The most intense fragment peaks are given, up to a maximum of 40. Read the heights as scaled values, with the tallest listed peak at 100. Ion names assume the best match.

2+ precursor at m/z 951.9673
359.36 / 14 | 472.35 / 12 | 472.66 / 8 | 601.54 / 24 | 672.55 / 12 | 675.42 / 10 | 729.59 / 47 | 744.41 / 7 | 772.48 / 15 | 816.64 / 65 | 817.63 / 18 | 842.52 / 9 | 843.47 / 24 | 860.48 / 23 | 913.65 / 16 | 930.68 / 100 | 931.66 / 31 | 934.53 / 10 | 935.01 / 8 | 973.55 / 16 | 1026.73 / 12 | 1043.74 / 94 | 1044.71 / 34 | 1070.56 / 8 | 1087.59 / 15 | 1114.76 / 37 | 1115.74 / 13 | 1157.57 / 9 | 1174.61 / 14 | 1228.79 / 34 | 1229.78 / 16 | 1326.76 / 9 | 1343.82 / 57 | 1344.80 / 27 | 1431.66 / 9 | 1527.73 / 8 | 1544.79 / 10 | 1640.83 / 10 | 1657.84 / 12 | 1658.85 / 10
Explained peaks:
359.36: y3 +LAR
472.35: y4 +L
601.54: y5 +E
672.55: y6 +A
729.59: y7 +G
816.64: y8 +S
930.68: y9 +N
1043.74: y10 +L
1114.76: y11 +A
1228.79: y12 +N
1343.82: y13 +D
675.42: b6
860.48: b8 +NA
973.55: b9 +L
1087.59: b10 +N
1174.61: b11 +S
1431.66: b14 +GAE
1544.79: b15 +L
1657.84: b16 +L
913.65: y9-NH3
1026.73: y10-NH3
1326.76: y13-NH3
772.48: b7-NH3
842.52: b8-H2O
843.47: b8-NH3
1070.56: b10-NH3
1157.57: b11-NH3
1527.73: b15-NH3
1640.83: b16-NH3
817.63: y8 iso1
931.66: y9 iso1
1044.71: y10 iso1
1115.74: y11 iso1
1229.78: y12 iso1
1344.80: y13 iso1
1658.85: b16 iso1
Sequence: VMDDVDNALNSGAELLAR (near certain)
Modified residues: none | Precursor error: +2.5 ppm | Share of listed intensity explained: 96% | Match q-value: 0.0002 | Protein match: Alpha-1,4-glucan:maltose-1-phosphate maltosyltransferase (glgE, Q8G784) | Protein positions: 194-211 | Precursor neutral mass: 1901.920 Da | Residues whose order the peaks leave open: V1-V5, A17-R18

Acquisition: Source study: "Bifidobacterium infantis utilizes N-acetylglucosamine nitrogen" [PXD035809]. Species in the dataset: Bifidobacterium longum subsp. infantis and Bifidobacterium longum subsp. infantis ATCC 15697 = JCM 1222 = DSM 20088. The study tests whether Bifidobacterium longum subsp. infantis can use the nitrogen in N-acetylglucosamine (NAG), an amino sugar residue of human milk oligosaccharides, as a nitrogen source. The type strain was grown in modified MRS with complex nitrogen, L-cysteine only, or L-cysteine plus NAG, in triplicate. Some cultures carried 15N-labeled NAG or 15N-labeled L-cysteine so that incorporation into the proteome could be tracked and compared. Mid-exponential cell pellets, PBS-washed, lysed in SDS and sonicated; S-Trap reduction, alkylation and trypsin digestion; ZipTip C18 cleanup; Easy-nLC 1000 nanoLC on Orbitrap Fusion, label-free, PEAKS search with 15N as a variable modification. Sample details: strain: ATCC 15697 (UMA 272); material: cells; medium: modified MRS with L-cysteine 0.03% only; time: mid-exponential phase. Digestion was done with trypsin. MS instrument: Orbitrap Fusion. Fragment masses are of low resolution, good to about 0.5 m/z.